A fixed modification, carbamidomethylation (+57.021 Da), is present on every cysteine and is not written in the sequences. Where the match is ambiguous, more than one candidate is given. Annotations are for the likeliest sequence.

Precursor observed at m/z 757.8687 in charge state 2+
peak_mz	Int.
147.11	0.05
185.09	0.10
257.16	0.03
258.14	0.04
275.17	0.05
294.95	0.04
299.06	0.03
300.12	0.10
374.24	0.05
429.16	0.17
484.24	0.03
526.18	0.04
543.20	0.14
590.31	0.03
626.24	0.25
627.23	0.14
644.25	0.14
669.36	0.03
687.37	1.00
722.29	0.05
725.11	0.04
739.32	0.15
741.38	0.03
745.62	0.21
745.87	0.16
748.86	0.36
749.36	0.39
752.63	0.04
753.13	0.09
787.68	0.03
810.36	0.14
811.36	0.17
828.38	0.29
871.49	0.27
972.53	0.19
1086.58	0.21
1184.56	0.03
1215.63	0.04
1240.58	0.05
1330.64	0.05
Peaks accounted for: y1 = 147.11; y2 = 275.17; y3 = 374.24; y5 = 590.31; y6 = 687.37; y8 = 871.49; y9 = 972.53; y10 = 1086.58; y11 = 1215.63; y12 = 1330.64; b2 = 185.09; b3 = 300.12; b4 = 429.16; b5 = 543.20; b6 = 644.25; b8 = 828.38; b12 = 1240.58; y2-H2O = 257.16; y2-NH3 = 258.14; y6-H2O = 669.36; y7-NH3 = 741.38; b5-NH3 = 526.18; b6-H2O = 626.24; b6-NH3 = 627.23; b7-H2O = 739.32; b8-H2O = 810.36; p-H2O(2+) = 748.86; p-NH3(2+) = 749.36
Proposed sequence: PSDENTIAPSEVQK
Estimated probability: 99%
Elemental formula: C63H103N17O26 | Matched intensity: 83% | Source protein: Liprin-beta-1 (PPFIBP1, Q86W92) | Protein positions: 793-806

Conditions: The sample material stems from Homo sapiens. Peptides were generated by digestion with trypsin. Fragmentation by HCD.